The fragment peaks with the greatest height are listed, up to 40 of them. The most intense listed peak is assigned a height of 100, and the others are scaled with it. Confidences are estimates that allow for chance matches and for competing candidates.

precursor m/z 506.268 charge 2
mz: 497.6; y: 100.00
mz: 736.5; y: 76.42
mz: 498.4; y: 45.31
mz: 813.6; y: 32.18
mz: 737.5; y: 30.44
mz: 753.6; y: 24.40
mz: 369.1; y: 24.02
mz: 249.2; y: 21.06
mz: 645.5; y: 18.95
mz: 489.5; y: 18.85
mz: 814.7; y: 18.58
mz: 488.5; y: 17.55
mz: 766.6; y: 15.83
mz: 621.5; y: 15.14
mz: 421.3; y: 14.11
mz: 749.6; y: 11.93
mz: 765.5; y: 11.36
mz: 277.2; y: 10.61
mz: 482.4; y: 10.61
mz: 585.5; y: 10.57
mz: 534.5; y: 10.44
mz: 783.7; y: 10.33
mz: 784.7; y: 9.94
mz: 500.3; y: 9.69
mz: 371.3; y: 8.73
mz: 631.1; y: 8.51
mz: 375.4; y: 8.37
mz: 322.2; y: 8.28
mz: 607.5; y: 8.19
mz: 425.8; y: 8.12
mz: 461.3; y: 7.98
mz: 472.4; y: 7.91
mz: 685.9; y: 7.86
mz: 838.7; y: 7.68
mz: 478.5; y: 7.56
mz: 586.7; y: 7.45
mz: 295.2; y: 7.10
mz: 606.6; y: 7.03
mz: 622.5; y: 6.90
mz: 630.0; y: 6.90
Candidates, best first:
1. FDQSLVFR: 99%
Modifications: none
Calculated mass: 1010.5185 Da
Measured neutral mass: 1010.521 Da
Annotated peaks: y2 322.2, y6^2+ 375.4, y3 421.3, b4-NH3 461.3, b4 478.5, precursor-H2O^2+ 497.6, y4 534.5, y5 621.5, y5 iso1 622.5, y6 749.6

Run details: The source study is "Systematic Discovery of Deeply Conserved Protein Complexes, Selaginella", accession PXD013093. The sample was sourced from Selaginella moellendorffii. Experimental condition: run type: fraction series; material: green tissue; extract: native protein extract, size exclusion chromatography; fraction: SEC fraction 04. Proteins were cut into peptides with trypsin. Mass spectrometer: Orbitrap Fusion Lumos. Expect fragment mass errors of up to 0.5 m/z.